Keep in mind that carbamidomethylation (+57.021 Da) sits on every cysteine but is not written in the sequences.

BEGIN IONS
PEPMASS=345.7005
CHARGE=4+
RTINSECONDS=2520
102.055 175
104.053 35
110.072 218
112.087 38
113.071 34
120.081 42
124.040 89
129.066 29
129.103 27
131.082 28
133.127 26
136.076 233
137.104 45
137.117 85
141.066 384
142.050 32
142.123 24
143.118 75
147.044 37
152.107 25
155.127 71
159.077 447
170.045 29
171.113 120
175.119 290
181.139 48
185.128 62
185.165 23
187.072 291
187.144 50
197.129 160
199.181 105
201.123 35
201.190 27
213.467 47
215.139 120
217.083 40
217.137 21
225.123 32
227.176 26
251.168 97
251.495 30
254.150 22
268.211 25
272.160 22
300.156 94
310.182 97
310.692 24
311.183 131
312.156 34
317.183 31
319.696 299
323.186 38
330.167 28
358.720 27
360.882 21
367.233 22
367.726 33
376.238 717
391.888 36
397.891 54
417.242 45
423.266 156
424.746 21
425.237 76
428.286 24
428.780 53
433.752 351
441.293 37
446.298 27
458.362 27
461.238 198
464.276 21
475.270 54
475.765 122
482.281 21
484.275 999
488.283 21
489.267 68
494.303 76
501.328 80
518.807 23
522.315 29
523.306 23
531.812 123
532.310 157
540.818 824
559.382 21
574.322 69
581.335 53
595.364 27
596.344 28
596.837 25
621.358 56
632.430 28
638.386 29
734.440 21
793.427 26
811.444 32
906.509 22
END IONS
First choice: LGELTDLHGLRR
ID confidence: very strong
Mods: none | Chemical formula: C59H102N20O18 | Calculated monoisotopic mass: 1378.7681 Da | Bond coverage: 8 of 11 | Protein: Protein unc-13 homolog D (UNC13D, Q70J99) | Protein's organism: Homo sapiens | Order taken from the database: L1-G2, G9-R11
Fragment assignments: imm. E 102.055; imm. H 110.072; imm. R-NH3 112.087; a2+ 143.118; internal GE-CO 159.077; b2+ 171.113; y1+ 175.119; internal GE 187.072; internal LT-CO 187.144; internal LT-H2O 197.129; y5+++ 213.467; internal LT 215.139; internal TD 217.083; y4++ 251.168; a3+ 272.160; b3+ 300.156; y5-NH3++ 311.183; internal LTD-H2O 312.156; y5++ 319.696; y8+++ 323.186; internal LTD 330.167; y9+++ 360.882; y6-NH3++ 367.726; y6++ 376.238; y7-H2O++ 424.746; y7-NH3++ 425.237; y7++ 433.752; internal HGLR 464.276; y8-H2O++ 475.270; y8-NH3++ 475.765; y8++ 484.275; y4+ 501.328; y9-H2O++ 531.812; y9-NH3++ 532.310; y9++ 540.818; y5-NH3+ 621.358; y5+ 638.386; y6-NH3+ 734.440

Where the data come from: Sample from Homo sapiens. Sample conditions: extract: whole proteome; method: triplex SILAC (light/medium/heavy), basic reversed-phase fractionation, Q Exactive; silac mix: light DMSO, medium lenalidomide 1 uM, heavy lenalidomide 10 uM; fraction: 09. The proteins had been digested by trypsin. How were the ions fragmented? By HCD.